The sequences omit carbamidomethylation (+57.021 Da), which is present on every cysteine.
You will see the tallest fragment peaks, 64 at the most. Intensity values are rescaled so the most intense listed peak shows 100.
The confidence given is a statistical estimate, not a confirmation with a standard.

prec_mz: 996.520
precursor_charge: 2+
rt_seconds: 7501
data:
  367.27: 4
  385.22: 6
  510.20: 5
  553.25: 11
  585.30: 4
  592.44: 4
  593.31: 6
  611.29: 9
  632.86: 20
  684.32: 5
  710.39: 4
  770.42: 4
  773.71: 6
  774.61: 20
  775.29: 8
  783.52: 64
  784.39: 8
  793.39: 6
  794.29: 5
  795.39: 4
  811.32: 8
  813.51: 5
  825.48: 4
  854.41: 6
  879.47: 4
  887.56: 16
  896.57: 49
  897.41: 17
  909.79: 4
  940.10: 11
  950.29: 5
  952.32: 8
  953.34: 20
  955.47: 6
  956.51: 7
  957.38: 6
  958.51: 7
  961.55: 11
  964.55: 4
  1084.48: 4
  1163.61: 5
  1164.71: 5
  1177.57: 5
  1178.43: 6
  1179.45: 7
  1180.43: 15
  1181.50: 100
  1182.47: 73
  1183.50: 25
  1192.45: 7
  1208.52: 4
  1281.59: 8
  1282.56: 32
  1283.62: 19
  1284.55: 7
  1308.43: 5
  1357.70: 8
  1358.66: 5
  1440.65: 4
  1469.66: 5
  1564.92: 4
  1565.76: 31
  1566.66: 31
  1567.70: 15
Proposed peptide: LSPEPWTPETGLVTDAFK(+4) (confident)
Elemental formula: C92H134[2H]4N20O29
Calculated monoisotopic mass: 1991.0190 Da
Bonds covered: 10 of 17
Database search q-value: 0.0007
Residues whose order the peaks leave open: P3-E4, P5-W6, G11-L12, T14-K18
Fragment annotation: 585.30 = y5, 684.32 = y6, 854.41 = y8, 955.47 = y9, 1084.48 = y10, 1181.50 = y11, 1282.56 = y12, 1565.76 = y14, 783.52 = y14++, 896.57 = y16++, 940.10 = y17++, 710.39 = b6, 811.32 = b7, 1308.43 = b12, 1163.61 = y11-H2O, 632.86 = y12-H2O++, 774.61 = y14-H2O++, 887.56 = y16-H2O++, 793.39 = b7-H2O, 1177.57 = b11-H2O, 1164.71 = y11-H2O 13C, 1182.47 = y11 13C, 1283.62 = y12 13C, 1566.66 = y14 13C

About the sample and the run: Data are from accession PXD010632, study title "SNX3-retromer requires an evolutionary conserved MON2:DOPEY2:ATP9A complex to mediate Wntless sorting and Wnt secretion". The sample was sourced from Homo sapiens. The sample: strain: RPE-1; material: cell lysate; extract: GFP nanotrap immunoprecipitation; silac channels: GFP (light), GFP-SNX3 (medium), GFP-SNX12 (heavy). Digestion: trypsin. Tandem mass spectra were obtained on LTQ Orbitrap Velos by means of CID fragmentation. The fragment scans are low resolution (about ±0.5 m/z).